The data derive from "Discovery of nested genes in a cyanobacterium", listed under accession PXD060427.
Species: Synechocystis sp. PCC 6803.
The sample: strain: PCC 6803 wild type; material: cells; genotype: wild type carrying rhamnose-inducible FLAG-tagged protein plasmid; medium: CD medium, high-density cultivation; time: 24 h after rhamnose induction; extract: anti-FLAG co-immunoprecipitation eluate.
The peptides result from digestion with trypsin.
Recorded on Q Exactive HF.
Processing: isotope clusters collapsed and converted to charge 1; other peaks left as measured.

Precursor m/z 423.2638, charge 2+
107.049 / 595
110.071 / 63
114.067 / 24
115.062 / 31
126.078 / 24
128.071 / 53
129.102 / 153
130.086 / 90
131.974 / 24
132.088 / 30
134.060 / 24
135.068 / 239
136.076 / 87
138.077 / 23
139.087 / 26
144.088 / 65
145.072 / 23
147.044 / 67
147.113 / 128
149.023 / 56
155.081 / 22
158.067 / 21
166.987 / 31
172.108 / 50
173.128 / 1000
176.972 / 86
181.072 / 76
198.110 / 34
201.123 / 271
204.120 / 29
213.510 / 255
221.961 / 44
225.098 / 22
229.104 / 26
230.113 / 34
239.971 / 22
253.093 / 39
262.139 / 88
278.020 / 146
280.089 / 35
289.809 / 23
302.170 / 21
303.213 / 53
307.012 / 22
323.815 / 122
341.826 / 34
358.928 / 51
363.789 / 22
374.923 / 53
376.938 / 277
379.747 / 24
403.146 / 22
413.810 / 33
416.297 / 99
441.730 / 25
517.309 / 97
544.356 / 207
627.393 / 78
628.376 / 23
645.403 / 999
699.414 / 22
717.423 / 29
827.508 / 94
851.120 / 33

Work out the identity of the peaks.
* 129.102 = y1-H2O
* 130.086 = y1-NH3
* 147.113 = y1
* 173.128 = a2
* 201.123 = b2
* 230.113 = TQ internal
* 302.170 = b3
* 303.213 = y2
* 379.747 = y6++
* 416.297 = y3
* 544.356 = y4
* 627.393 = y5-H2O
* 628.376 = y5-NH3
* 645.403 = y5
* 699.414 = b6

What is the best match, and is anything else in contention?
SLTQIRK - 99%